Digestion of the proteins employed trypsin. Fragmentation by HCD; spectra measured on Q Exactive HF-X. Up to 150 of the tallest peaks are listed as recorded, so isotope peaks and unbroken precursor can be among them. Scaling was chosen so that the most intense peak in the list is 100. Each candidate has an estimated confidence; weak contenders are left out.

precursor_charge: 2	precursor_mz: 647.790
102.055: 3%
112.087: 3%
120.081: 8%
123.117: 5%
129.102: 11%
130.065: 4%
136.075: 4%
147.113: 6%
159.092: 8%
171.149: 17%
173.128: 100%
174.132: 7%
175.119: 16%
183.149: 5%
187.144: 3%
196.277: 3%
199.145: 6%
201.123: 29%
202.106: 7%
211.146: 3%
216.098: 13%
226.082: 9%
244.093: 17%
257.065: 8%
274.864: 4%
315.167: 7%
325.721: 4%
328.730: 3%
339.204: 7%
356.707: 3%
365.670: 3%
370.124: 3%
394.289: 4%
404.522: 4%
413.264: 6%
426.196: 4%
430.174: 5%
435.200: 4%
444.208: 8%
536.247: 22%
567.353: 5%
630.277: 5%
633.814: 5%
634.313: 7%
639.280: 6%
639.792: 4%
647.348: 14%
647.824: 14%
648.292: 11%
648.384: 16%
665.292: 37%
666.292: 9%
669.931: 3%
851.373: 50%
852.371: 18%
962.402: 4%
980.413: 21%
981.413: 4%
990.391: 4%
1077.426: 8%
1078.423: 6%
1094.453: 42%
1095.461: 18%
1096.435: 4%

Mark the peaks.
a2 at 173.128 | y6 at 851.373 | y8 at 1094.453 | y5 at 665.292 | b2 at 201.123 | y4 at 536.247 | y7 at 980.413 | y8+i at 1095.461 | y6+i at 852.371 | internal NE at 244.093 | y1 at 175.119 | internal NE-CO at 216.098 | y5+i at 666.292 | internal NE-H2O at 226.082 | imm W at 159.092 | b4 at 444.208 | y8-NH3 at 1077.426 | b3 at 315.167 | a2+i at 174.132 | y8-NH3+i at 1078.423 | parent-NH3(2+) at 639.280 | b5 at 630.277 | internal NEW at 430.174 | y7+i at 981.413 | y3 at 435.200 | y7-H2O at 962.402 | y6(2+) at 426.196 | imm E at 102.055 | imm R-NH3 at 112.087

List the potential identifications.
SLNEWETMER
How sure: firm, 99%
Next best: nothing close

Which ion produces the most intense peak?
The signal at m/z 173.128 corresponds to a2, namely the first 2 residues (SL), charge 1+, minus CO.